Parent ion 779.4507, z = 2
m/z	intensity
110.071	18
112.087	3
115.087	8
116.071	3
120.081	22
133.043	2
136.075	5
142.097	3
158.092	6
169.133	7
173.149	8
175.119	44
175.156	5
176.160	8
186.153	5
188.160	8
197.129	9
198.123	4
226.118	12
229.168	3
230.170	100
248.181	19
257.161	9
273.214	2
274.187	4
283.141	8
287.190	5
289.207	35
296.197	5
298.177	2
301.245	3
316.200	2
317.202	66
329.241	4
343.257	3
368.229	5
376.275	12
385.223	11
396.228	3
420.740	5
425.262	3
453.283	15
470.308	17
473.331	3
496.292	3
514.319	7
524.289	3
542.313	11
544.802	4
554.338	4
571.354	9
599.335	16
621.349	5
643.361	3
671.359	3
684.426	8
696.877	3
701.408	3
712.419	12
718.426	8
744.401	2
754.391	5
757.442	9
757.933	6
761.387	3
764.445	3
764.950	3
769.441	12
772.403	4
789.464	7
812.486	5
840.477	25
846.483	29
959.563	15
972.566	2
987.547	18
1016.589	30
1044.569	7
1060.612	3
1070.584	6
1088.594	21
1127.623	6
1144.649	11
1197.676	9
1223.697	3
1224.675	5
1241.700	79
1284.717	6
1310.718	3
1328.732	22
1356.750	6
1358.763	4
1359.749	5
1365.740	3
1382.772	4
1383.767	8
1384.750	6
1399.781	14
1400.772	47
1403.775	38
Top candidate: (+229.16)-SPQGLGAFTPVVR
Conf.: 99%
Modifications: a TMT 6/10/11-plex tag on the N-terminus
Molecular formula: C68[13C]4H117N18[15N]O19
Calculated monoisotopic mass: 1556.8878 Da
Precursor mass error: -0.6 ppm
Backbone bonds with an ion: 11 of 12
Peaks accounted for: 230.17 (whole tag), 1241.70 (y12), 317.20 (b1), 175.12 (y1), 289.21 (a1), 1016.59 (y10), 846.48 (y8), 840.48 (b7), 120.08 (imm(F)), 1088.59 (b9), 987.55 (b8), 470.31 (y4), 599.34 (b4), 959.56 (y9), 453.28 (y4-NH3), 769.44 (b6), 712.42 (b5), 226.12 (int PQ), 1144.65 (y11), 542.31 (b3), 197.13 (int PV), 257.16 (y2-NH3), 571.35 (y5), 283.14 (int PQG), 718.43 (y6), 684.43 (a5), 514.32 (a3), 169.13 (int PV-CO), 789.46 (y7), 1284.72 (b11), 1070.58 (b9-H2O), 158.09 (y1-NH3), 1127.62 (y11-NH3), 812.49 (a7), 1224.68 (y12-NH3), 296.20 (int PVV), 621.35 (y12^2), 198.12 (int PQ-CO), 274.19 (y2), 1223.70 (y12-H2O), 112.09 (imm(R-NH3)), 298.18 (int TPV)

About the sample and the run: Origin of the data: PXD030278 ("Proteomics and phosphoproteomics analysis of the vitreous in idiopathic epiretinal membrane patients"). The sample originates from Homo sapiens. Conditions of this sample: material: vitreous humor. The protease here was trypsin. Instrument used: Orbitrap Exploris 480. Fragmentation used: HCD.